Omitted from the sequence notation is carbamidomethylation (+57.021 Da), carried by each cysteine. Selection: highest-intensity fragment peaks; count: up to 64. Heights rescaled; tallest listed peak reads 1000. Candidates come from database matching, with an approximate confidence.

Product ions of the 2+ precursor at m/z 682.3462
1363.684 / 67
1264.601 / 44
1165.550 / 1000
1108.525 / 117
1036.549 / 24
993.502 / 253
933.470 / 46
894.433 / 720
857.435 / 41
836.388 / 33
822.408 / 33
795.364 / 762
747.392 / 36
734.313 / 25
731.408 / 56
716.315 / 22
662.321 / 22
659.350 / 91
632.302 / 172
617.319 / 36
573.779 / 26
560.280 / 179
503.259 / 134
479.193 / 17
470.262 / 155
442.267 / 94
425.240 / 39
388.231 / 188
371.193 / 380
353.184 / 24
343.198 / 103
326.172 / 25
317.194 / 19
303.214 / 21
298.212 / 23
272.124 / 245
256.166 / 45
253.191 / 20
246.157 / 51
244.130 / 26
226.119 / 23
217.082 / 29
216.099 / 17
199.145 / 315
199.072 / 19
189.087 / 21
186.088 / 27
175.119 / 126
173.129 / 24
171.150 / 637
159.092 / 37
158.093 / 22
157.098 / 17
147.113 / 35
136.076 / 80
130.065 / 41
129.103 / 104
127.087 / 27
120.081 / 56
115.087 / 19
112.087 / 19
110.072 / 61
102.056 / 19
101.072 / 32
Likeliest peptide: VVGDVVYEDAAAR - 99%
PTMs: none; Elemental formula: C59H94N16O21; Bond coverage: 11 of 12; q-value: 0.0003; Neutral mass: 1362.678 Da; Residues the ladder does not order: none
Interpreted peaks:
y11: 1165.55
y7: 795.36
y8: 894.43
a2: 171.15
b4: 371.19
b2: 199.15
y9: 993.50
internal VGD: 272.12
y4: 388.23
y6: 632.30
b5: 470.26
y5: 503.26
y1: 175.12
y10: 1108.53
internal VG-CO: 129.10
a4: 343.20
a5: 442.27
imm. Y: 136.08
prec: 1363.68
y2: 246.16
b3: 256.17
b4-H2O: 353.18
y1-NH3: 158.09
imm. E: 102.06
y3: 317.19
imm. R-NH3: 112.09
internal VG: 157.10

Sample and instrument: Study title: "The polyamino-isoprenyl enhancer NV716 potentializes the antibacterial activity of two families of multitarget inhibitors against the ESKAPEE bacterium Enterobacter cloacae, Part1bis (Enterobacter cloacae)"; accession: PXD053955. Sample source (organism): Enterobacter cloacae. Sample details: strain: ATCC 23355; material: cell lysate; extract: streptavidin enrichment of click-labelled proteins. Proteins were proteolysed with trypsin. Acquisition was done on Q Exactive Plus. The software merged each recognised isotope cluster into one peak at charge 1.